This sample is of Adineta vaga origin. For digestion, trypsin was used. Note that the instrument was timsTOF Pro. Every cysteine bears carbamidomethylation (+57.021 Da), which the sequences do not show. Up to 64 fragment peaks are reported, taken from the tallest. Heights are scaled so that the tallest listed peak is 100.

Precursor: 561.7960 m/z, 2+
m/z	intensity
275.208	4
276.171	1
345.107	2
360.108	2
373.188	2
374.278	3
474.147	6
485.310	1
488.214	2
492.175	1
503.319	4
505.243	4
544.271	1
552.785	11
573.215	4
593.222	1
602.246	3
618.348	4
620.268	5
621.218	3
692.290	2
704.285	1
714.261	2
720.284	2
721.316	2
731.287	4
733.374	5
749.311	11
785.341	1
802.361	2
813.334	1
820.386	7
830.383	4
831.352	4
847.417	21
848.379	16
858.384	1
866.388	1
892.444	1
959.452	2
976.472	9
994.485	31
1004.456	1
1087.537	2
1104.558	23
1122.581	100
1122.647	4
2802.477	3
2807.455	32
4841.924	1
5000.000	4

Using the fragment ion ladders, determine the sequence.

Charge 2+ and m/z 561.7960 put the neutral mass of the precursor at 1121.577 Da.

We read the y series from the C-terminus, starting from water plus a proton (19.018):
y2 275.208: +256.190 = perhaps K + K
y3 374.278: +99.070 = V
y4 503.319: +129.041 = E
y5 618.348: +115.029 = D
y6 733.374: +115.026 = D
y7 847.417: +114.043 = N
y8 994.485: +147.068 = F
Between the last y ion and the whole peptide (MH+): 128.10 = K

b series, read from the N-terminus, starting from a proton (1.007):
b2 276.171: +275.164 = a mass that would fit F + K
b4 505.243: +229.072 = a mass that would fit D + N
b5 620.268: +115.025 = D
b6 749.311: +129.043 = E
b7 848.379: +99.068 = V
b8 976.472: +128.093 = K
MH+ minus water minus the last b ion: 128.10 = K

The match is the peptide KFNDDEVKK. Its calculated mass is 1121.572 Da.

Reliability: very strong
Assignments: precursor 1122.581, y8 994.485, y7 847.417, b7 848.379, b6 749.311, precursor-H2O 2+ 552.785, b8 976.472, a7 820.386, int. NDDE 474.147, b5 620.268, y6 733.374, y5 618.348, y2 275.208, b4 505.243, b7-NH3 831.352, y4 503.319, y3 374.278, a6 721.316, b8-NH3 959.452, b3-NH3 373.188, int. NDD 345.107, b4-NH3 488.214, int. FNDD 492.175, b2 276.171, y4-H2O 485.310